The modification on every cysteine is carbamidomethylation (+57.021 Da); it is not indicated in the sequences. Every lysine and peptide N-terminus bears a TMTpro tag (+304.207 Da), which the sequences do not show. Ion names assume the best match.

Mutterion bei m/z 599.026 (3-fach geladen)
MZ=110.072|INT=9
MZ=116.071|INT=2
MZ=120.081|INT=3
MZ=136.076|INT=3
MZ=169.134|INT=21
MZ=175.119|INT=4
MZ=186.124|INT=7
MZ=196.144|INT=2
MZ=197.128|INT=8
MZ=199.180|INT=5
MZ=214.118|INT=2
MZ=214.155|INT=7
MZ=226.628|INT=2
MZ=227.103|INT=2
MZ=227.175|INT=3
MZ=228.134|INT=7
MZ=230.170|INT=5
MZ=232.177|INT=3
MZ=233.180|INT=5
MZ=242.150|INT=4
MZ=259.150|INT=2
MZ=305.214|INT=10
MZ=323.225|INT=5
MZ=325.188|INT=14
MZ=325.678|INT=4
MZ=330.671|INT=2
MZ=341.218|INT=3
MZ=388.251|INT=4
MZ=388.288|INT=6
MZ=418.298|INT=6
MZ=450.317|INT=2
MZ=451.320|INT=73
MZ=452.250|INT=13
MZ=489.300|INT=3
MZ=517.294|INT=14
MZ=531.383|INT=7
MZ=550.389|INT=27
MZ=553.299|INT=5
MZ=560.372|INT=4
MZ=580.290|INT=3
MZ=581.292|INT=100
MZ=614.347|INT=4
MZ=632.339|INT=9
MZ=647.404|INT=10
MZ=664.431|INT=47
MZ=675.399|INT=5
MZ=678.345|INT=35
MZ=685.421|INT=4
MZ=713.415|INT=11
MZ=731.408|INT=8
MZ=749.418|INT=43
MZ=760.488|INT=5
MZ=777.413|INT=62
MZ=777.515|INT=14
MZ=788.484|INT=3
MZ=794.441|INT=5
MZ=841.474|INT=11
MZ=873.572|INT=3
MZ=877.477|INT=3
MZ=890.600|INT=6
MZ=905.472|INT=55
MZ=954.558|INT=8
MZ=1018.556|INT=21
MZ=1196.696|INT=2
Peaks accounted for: [(451.320, "y(1) +K"), (550.389, "y(2) +V"), (664.431, "y(3) +N"), (777.515, "y(4) +L"), (890.600, "y(5) +L"), (452.250, "b(1) +M[+15.9949]"), (581.292, "b(2) +E"), (678.345, "b(3) +P"), (777.413, "b(4) +V"), (905.472, "b(5) +Q"), (1018.556, "b(6) +L"), (647.404, "y(3)-NH3"), (760.488, "y(4)-NH3"), (873.572, "y(5)-NH3"), (517.294, "b(2)-CH4SO"), (614.347, "b(3)-CH4SO"), (713.415, "b(4)-CH4SO"), (841.474, "b(5)-CH4SO"), (954.558, "b(6)-CH4SO"), (553.299, "a(2)"), (749.418, "a(4)"), (877.477, "a(5)"), (169.134, "PV-CO internal"), (186.124, "NV-CO internal"), (197.128, "PV internal"), (199.180, "LL-CO internal"), (214.118, "NV internal"), (214.155, "QL-CO internal"), (227.103, "EP internal"), (227.175, "LL internal"), (228.134, "VQ internal"), (242.150, "QL internal"), (325.188, "PVQ internal"), (341.218, "VQL internal"), (305.214, "cleaved tag")]
Proposed peptide: M[+15.9949]EPVQLLNVK (0.99)
Molecular formula: C68[13C]14H141N15[15N]4O22S | Theoretical neutral mass: 1794.0570 Da | Explained intensity: 84% | Bonds covered: 9 of 9 | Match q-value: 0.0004 | Source protein: A-kinase anchor protein 12 isoform X1 (AKAP12, A0A9F3QTQ0)

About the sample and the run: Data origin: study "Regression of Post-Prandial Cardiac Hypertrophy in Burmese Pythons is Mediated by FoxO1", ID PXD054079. The sample analysed here came from Python bivittatus. Sample details: material: heart ventricle tissue; mixed: pooled feeding timepoints (TMT multiplex). Protease for the digest: trypsin. Run on Q Exactive HF-X. Note that fragments of known charge are reported as if singly charged.